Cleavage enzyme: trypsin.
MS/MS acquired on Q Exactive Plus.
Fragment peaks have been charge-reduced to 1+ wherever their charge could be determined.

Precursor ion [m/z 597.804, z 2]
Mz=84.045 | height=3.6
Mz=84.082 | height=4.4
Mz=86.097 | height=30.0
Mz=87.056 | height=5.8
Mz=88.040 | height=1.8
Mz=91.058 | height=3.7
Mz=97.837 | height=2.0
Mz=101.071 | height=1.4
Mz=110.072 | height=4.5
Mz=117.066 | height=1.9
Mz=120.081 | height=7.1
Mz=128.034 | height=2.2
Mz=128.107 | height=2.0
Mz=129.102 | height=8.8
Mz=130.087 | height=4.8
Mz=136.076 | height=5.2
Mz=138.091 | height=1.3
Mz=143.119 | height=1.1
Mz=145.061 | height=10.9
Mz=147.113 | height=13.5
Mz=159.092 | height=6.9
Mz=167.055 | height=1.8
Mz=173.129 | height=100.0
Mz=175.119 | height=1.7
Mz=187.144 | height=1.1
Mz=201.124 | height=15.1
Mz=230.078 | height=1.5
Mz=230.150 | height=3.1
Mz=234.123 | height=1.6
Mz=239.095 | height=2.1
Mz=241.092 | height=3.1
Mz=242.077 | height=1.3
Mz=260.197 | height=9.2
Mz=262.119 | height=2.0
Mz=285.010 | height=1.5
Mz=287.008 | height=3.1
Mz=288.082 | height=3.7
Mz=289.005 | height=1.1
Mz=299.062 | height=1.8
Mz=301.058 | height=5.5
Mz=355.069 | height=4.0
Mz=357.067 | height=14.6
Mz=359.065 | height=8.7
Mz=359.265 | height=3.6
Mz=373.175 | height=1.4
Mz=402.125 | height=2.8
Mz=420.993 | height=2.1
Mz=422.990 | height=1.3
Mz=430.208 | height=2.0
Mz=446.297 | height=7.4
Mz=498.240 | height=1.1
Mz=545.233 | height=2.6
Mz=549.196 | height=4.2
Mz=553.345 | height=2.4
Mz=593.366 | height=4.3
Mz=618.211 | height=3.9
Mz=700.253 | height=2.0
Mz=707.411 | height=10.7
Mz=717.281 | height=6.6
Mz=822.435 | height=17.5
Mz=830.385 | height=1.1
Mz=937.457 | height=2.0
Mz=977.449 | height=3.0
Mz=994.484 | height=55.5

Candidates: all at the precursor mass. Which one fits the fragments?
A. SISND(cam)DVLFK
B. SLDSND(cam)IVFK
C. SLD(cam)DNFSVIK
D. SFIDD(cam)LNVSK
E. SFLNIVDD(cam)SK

Answer: C (SLD(cam)DNFSVIK). Matches among the b and y ions: 3 for A, 3 for B, 10 for C, 1 for D and 1 for E.

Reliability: good
Fragment annotation: K-NH3 immonium = 84.082; L/I immonium = 86.097; N immonium = 87.056; D immonium = 88.040; F immonium = 120.081; y1-H2O+ = 129.102; y1-NH3+ = 130.087; y1+ = 147.113; a2+ = 173.129; b2+ = 201.124; internal DN = 230.078; internal NF-CO = 234.123; y2+ = 260.197; internal NF = 262.119; internal D(cam)D = 288.082; y3+ = 359.265; b3+ = 373.175; internal D(cam)DN = 402.125; y4+ = 446.297; internal D(cam)DNF = 549.196; y5+ = 593.366; y6+ = 707.411; y7+ = 822.435; y8-NH3+ = 977.449; y8+ = 994.484